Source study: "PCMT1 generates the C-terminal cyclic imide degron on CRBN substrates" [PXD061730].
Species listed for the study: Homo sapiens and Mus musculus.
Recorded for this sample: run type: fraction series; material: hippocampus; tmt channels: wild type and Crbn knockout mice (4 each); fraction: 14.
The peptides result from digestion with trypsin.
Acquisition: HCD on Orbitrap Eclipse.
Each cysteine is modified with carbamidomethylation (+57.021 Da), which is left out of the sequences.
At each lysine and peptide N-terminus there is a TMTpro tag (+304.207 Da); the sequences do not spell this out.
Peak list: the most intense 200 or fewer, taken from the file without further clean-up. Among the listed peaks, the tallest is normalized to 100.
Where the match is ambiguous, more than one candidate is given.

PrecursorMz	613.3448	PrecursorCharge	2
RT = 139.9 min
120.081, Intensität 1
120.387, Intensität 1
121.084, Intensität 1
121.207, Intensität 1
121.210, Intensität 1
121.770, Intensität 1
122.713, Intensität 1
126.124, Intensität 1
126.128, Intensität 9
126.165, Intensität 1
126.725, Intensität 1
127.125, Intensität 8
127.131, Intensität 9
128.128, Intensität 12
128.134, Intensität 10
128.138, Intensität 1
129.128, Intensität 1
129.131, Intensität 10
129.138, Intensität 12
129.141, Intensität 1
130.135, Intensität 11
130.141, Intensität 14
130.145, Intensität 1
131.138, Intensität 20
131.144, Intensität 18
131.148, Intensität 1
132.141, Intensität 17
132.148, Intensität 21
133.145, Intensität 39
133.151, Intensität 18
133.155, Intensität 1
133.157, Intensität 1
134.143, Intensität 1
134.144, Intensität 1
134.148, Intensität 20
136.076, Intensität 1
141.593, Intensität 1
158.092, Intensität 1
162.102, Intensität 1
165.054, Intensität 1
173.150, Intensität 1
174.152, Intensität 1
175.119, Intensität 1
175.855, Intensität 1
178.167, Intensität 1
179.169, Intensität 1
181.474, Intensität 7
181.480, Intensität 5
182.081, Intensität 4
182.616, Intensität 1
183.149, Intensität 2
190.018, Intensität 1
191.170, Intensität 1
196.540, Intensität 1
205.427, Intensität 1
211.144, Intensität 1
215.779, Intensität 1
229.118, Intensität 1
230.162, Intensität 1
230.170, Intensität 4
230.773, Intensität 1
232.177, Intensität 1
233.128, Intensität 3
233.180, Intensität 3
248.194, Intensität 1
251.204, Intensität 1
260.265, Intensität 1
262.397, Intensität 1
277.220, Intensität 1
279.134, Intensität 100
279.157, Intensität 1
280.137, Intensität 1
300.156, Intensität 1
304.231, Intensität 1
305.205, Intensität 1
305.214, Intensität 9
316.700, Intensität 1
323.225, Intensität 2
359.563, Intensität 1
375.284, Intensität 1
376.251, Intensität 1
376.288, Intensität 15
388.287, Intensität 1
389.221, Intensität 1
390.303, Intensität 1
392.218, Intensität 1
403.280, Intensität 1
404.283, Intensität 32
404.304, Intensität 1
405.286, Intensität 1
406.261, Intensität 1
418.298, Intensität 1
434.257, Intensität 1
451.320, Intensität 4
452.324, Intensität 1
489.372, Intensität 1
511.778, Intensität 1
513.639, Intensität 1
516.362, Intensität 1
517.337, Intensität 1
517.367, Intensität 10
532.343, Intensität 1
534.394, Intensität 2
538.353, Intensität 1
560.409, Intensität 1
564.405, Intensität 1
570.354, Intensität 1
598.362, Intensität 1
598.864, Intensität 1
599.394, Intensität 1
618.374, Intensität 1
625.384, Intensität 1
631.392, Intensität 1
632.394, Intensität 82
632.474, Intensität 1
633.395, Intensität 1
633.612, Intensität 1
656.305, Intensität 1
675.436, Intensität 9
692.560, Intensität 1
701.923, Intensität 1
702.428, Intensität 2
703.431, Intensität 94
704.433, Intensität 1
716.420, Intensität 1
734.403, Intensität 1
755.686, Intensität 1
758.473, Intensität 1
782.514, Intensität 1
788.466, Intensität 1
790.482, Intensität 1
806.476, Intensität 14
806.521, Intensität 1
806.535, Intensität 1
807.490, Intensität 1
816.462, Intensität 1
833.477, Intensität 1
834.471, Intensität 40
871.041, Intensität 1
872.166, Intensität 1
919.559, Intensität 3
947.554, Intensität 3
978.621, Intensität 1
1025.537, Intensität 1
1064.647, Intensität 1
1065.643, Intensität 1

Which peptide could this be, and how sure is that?
- VLDAMLPY (99%)

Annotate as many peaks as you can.
182.081 y1+ | 279.134 y2+ | 392.218 y3+ | 404.283 b1+ | 517.367 b2+ | 632.394 b3+ | 703.431 b4+ | 834.471 b5+ | 947.554 b6+ | 816.462 b5-H2O+ | 376.288 a1+ | 489.372 a2+ | 675.436 a4+ | 806.476 a5+ | 919.559 a6+ | 183.149 internal LP-CO | 211.144 internal LP | 229.118 internal LD | 300.156 internal LDA | 136.076 immonium Y | 305.214 whole tag | 126.124 reporter ion | 126.128 reporter ion | 127.125 reporter ion | 127.131 reporter ion | 128.128 reporter ion | 128.134 reporter ion | 128.138 reporter ion | 129.128 reporter ion | 129.131 reporter ion | 129.138 reporter ion | 129.141 reporter ion | 130.135 reporter ion | 130.141 reporter ion | 130.145 reporter ion | 131.138 reporter ion | 131.144 reporter ion | 131.148 reporter ion | 132.141 reporter ion | 132.148 reporter ion | 133.145 reporter ion | 133.151 reporter ion | 133.155 reporter ion | 133.157 reporter ion | 134.143 reporter ion | 134.144 reporter ion | 134.148 reporter ion | 280.137 y2+ iso1 | 405.286 b1+ iso1 | 633.395 b3+ iso1 | 704.433 b4+ iso1